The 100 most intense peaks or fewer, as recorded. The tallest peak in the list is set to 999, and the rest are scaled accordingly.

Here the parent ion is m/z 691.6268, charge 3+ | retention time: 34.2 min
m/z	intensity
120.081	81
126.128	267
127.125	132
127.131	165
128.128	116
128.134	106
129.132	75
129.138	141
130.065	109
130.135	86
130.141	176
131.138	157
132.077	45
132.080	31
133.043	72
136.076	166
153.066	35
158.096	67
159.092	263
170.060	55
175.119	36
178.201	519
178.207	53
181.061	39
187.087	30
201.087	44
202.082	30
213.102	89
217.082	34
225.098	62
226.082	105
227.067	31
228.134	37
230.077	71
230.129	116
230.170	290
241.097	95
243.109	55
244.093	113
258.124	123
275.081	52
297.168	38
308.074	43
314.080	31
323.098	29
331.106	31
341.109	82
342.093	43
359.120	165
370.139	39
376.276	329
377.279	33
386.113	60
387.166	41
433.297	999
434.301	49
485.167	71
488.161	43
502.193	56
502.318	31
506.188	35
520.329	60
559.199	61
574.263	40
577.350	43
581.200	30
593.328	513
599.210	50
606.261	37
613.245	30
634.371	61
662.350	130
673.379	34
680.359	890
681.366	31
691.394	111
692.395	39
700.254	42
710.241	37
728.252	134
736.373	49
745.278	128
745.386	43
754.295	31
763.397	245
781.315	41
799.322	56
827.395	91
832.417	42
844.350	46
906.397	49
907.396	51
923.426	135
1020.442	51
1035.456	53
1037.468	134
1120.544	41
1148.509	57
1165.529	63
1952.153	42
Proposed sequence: WAEDNEVQNC(cam)M(ox)SC(cam)GK(tmt)
Confidence: 0.99
Alternatives: none
Mods: carbamidomethylation on C10, oxidation on M11, carbamidomethylation on C13 and a TMT 6/10/11-plex tag on K15
Molecular formula: C80[13C]4H130N23[15N]O31S3
Calculated monoisotopic mass: 2071.8601 Da
Error: -0.7 ppm
Matched intensity: 70%
Bond coverage: 10 of 14
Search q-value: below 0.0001
Source protein: Early endosome antigen 1 (Eea1, Q8BL66)
Position in protein: 1349-1363
Organism: Mus musculus
Peak labels:
126.13: reporter ion
127.13: reporter ion
127.13: reporter ion
128.13: reporter ion
128.13: reporter ion
129.13: reporter ion
129.14: reporter ion
130.14: reporter ion
130.14: reporter ion
131.14: reporter ion
133.04: Imm-C(cam)
159.09: Imm-W
201.09: AE internal
202.08: DN-28 internal
226.08: NE-18 internal
228.13: VQ internal
230.08: DN internal
230.13: a2
230.17: tag ion
243.11: QN internal
244.09: NE internal
258.12: b2
275.08: NC(cam) internal
297.17: y3^2+
308.07: C(cam)M(ox) internal
341.11: EDN-18 internal
359.12: EDN internal
376.28: y1
377.28: y1 isotope
387.17: b3
433.30: y2
434.30: y2 isotope
488.16: EDNE internal
502.19: b4
593.33: y3
599.21: b5-17
606.26: y8-18^2+
662.35: y4-18
680.36: y4
681.37: y4 isotope
728.25: b6-17
745.28: b6
763.40: y5-64
827.40: y5
844.35: b7
923.43: y6-64
1037.47: y7-64
1165.53: y8-64

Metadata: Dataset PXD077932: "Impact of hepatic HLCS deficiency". The sample is from Mus musculus. Sample conditions: run type: fraction series; material: liver; genotype: Hlcs floxed; time: 24 h fasted; tmt mix: eGFP-injected control and iCre-injected Hlcs liver knockout; fraction: 13. Digestion: trypsin. Mass spectrometer: Orbitrap Fusion Lumos. Fragmentation method: HCD.